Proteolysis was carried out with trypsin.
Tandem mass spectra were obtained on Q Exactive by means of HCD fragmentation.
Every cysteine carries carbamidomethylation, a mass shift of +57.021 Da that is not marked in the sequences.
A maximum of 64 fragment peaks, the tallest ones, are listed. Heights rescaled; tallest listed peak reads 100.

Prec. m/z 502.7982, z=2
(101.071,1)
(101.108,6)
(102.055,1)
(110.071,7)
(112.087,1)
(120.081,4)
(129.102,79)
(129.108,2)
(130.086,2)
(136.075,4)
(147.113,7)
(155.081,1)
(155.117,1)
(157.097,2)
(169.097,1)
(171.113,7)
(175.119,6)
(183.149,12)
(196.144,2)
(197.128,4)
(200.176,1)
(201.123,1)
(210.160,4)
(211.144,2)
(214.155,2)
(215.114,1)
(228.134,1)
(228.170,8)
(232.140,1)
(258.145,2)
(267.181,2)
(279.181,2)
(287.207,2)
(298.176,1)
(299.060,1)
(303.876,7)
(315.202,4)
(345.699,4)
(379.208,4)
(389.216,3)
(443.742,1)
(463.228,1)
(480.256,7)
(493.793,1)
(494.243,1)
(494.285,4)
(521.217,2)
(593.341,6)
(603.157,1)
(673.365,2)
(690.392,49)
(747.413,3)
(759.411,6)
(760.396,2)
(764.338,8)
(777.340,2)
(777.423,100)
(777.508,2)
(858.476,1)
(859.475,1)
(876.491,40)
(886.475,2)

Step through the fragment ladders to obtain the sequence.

Precursor m/z = 502.7982, charge = 2+, neutral mass = 1003.582 Da.

y-ion series, C-terminus onward, starting at 19.018 (water plus a proton):
y1 175.119: +156.101 = R
y2 232.140: +57.021 = G
y3 379.208: +147.068 = F
y4 480.256: +101.048 = T
y5 593.341: +113.085 = L/I
y6 690.392: +97.051 = P
y7 777.423: +87.031 = S
y8 876.491: +99.068 = V
Step from the final y ion to the whole peptide (MH+): 128.10 = K

Start at 1.007 (a proton) and follow the b series from the N-terminus:
b2 228.170: +227.163 = possibly K + V (order not shown)
b3 315.202: +87.032 = S

Calculated mass 1003.581 Da; matched peptide KVSPLTFGR. These steps cannot tell L from I.

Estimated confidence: very high
Identified fragments: 175.119 y1, 232.140 y2, 379.208 y3, 480.256 y4, 593.341 y5, 690.392 y6, 345.699 y6^2, 777.423 y7, 389.216 y7^2, 876.491 y8, 228.170 b2, 315.202 b3, 215.114 y2-NH3, 463.228 y4-NH3, 673.365 y6-NH3, 759.411 y7-H2O, 760.396 y7-NH3, 858.476 y8-H2O, 210.160 b2-H2O, 211.144 b2-NH3, 298.176 b3-NH3, 101.108 a1, 200.176 a2, 287.207 a3, 493.793 p-H2O^2, 494.285 p-NH3^2, 112.087 immonium R-NH3, 120.081 immonium F